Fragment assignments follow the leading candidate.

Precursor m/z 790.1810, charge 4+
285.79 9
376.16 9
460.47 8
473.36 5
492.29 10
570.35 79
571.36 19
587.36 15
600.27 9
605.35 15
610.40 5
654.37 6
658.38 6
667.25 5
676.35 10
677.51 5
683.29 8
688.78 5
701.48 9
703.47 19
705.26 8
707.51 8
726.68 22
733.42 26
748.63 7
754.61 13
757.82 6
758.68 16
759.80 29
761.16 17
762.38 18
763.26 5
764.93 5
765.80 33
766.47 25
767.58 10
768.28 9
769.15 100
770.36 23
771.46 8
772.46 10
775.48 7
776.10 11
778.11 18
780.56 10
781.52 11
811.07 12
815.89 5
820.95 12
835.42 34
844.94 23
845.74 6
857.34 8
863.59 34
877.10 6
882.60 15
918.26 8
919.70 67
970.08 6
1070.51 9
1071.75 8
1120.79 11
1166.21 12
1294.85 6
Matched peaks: y1 = 376.16, y2 = 473.36, y3 = 570.35, y3^2 = 285.79, y4 = 683.29, y11^2 = 726.68, y13^2 = 820.95, y14^2 = 877.10, b7 = 919.70, b11^2 = 703.47, b12^2 = 759.80, b22^2 = 1294.85, y12-H2O^2 = 761.16, b14-H2O^2 = 844.94, y3 13C = 571.36
Peptide call: [TMT6plex]-ASSTTELPPEYLTSPLSQQSQLPPK[TMT6plex] - confident, 99%
PTMs: a TMT 6/10/11-plex tag on the N-terminus and a TMT 6/10/11-plex tag on K25
Molecular formula: C135[13C]8H231N31[15N]2O46
Calculated monoisotopic mass: 3156.6960 Da
Mass error: -0.4 ppm
Matched intensity: 33%
Bonds covered: 8 of 24
Observed mass: 3156.695 Da
Residues the ladder does not order: A1-L7, P8-Y11, T13-S14, P15-Q21

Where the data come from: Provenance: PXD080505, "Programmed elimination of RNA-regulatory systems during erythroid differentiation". The study covers Homo sapiens and Mus musculus. Sorted reticulocytes lysed in urea, reduced/alkylated, chloroform-methanol precipitated, Trypsin/LysC digested, TMT labeled, pooled, basic pH reversed-phase fractionated (12 fractions), nanoLC on Accucore C18, Orbitrap Lumos/Ascend with FAIMS in SPS-MS3 mode. Sample conditions: material: sorted blood reticulocytes; method: TMT multiplexed, SPS-MS3 with FAIMS; fraction: BPRP fraction 05. The proteins underwent trypsin digestion. Note that fragmentation was by CID. Fragment masses are of low resolution, good to about 0.5 m/z.